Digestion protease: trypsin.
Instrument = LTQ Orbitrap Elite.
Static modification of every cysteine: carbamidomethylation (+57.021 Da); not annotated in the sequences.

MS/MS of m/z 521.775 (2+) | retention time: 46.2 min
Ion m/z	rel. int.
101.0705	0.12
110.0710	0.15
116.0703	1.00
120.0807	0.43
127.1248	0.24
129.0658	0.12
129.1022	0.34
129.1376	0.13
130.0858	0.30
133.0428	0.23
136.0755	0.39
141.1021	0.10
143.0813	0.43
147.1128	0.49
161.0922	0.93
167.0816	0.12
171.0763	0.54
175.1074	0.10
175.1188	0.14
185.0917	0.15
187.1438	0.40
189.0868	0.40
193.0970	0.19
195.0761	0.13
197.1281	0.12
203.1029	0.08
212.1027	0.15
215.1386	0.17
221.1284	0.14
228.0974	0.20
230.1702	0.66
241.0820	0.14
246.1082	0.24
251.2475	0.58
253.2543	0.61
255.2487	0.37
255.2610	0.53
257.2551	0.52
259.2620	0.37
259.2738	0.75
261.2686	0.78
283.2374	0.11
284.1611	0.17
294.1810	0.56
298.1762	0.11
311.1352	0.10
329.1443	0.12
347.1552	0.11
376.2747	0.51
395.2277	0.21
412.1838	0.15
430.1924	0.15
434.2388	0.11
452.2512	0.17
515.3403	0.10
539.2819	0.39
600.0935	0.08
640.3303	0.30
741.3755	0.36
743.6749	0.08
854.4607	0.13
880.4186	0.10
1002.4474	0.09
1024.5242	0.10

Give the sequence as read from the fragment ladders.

The precursor at m/z 521.775, charge 2+, has a neutral mass of 1041.535 Da.

y-ion ladder, read starting at the C-terminus, from H2O plus a proton (19.018):
y1 147.1128: +128.0950 = K
y2 294.1810: +147.0682 = F
y3 395.2277: +101.0467 = T
y4 452.2512: +57.0235 = G
y5 539.2819: +87.0307 = S
y6 640.3303: +101.0484 = T
y7 741.3755: +101.0452 = T
y8 854.4607: +113.0852 = L/I
From the last y ion to the whole peptide (MH+): 188.08 = a gap that fits S + T (order open)

These steps get as far as [188.08]LTTSGTFK, leaving the gaps open. Read L as L or I.

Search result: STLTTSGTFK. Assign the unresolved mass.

188.08: ST, 188.080 by calculation
The whole peptide comes to 1041.534 Da, against 1041.535 measured.

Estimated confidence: very high, 99%
Ion assignments: imm(F) = 120.0807, y1-H2O = 129.1022, y1-NH3 = 130.0858, y1 = 147.1128, a2 = 161.0922, b2-H2O = 171.0763, b2 = 189.0868, int. TSG-H2O = 228.0974, int. TSG = 246.1082, b3-H2O = 284.1611, y2 = 294.1810, int. TTSG = 347.1552, y3 = 395.2277, y4-H2O = 434.2388, y4 = 452.2512, y5 = 539.2819, y6 = 640.3303, y7 = 741.3755, y8 = 854.4607